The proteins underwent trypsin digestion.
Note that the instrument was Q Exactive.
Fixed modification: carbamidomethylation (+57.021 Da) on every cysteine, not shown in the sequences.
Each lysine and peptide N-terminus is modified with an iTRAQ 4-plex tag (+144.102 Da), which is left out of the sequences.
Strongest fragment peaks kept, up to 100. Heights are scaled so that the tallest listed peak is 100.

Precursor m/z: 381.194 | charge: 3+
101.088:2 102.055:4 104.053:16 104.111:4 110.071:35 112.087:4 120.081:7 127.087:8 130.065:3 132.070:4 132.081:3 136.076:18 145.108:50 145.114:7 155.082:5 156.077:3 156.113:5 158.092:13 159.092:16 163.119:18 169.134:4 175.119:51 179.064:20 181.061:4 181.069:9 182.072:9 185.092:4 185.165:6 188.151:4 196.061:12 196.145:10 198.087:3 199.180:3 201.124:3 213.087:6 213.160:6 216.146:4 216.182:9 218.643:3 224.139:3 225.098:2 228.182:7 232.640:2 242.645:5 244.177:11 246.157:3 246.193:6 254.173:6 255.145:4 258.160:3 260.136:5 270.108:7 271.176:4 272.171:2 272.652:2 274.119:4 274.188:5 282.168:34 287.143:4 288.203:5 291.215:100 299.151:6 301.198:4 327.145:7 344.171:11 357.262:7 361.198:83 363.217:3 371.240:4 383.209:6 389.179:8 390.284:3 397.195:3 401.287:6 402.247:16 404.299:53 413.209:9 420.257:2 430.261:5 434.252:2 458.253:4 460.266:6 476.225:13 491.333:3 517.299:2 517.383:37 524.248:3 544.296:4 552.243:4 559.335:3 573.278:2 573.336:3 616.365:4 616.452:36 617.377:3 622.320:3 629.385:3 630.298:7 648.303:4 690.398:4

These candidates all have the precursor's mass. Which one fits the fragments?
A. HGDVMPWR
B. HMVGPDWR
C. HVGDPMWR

B, that is, HMVGPDWR. Ion matches (b and y): 4 for A, 8 for B and 3 for C.

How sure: near certain, 99%
Peaks accounted for:
104.053	imm M
110.071	imm H
112.087	imm R-NH3
145.108	tag ion
158.092	y1-NH3
159.092	imm W
175.119	y1
254.173	a1
270.108	internal GPD
282.168	b1
287.143	y4 2+
344.171	y2-NH3
361.198	y2
413.209	b2
476.225	y3
573.278	y4
630.298	y5